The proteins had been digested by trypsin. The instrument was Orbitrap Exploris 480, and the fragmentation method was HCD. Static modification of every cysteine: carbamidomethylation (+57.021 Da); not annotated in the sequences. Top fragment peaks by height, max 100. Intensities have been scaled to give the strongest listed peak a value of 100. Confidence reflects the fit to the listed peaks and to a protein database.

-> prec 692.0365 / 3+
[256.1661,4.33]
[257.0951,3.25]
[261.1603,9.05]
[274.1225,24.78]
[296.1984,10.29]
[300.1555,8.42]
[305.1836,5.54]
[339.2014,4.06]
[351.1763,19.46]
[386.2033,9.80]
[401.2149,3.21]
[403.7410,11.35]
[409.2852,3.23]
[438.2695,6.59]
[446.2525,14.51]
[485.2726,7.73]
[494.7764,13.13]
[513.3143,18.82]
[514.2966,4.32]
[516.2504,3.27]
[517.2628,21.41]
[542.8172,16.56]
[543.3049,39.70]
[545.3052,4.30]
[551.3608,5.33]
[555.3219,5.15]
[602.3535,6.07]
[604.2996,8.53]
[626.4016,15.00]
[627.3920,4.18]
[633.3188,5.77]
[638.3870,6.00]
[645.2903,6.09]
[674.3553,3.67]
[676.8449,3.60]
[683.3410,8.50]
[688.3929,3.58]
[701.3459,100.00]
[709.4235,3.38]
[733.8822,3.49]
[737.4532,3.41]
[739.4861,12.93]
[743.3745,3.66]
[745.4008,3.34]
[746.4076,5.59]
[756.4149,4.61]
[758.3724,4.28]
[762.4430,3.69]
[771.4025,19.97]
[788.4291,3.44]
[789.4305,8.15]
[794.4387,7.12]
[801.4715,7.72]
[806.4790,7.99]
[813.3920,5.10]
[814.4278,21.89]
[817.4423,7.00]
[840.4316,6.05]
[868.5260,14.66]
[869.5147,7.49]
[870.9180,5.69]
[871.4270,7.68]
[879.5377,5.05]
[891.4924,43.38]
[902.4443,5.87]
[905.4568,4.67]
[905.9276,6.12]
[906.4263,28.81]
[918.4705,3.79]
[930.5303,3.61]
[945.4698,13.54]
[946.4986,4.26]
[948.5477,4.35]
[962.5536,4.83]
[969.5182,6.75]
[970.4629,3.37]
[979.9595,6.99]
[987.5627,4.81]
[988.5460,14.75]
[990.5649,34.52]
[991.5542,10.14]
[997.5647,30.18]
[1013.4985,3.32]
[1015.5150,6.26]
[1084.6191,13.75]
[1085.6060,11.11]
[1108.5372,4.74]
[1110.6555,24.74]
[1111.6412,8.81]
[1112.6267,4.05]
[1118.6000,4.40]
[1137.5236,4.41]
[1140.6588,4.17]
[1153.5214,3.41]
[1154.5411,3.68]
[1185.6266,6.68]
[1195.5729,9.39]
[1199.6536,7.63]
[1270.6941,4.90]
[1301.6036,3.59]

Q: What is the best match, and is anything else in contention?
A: AAPVVLGTAVSYMLPSPDGTK
Certainty: near certain

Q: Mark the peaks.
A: internal PVV 296.1984; y3 305.1836; b4 339.2014; y7²⁺ 351.1763; internal PVVL 409.2852; b5 438.2695; y5 517.2628; b6 551.3608; y6 604.2996; y13²⁺ 683.3410; y7 701.3459; b8 709.4235; b9-H2O 762.4430; y8 814.4278; b10 879.5377; y9 945.4698; b11-H2O 948.5477; y10 1108.5372; y11 1195.5729
Further peaks fit a co-eluting peptide: LCIEEILPAVAR [z=2] - b2 274.1225; y5 513.3143; b4 516.2504; y6 626.4016; b5 645.2903; y7 739.4861; b6 758.3724; y8 868.5260; y9 997.5647; y10 1110.6555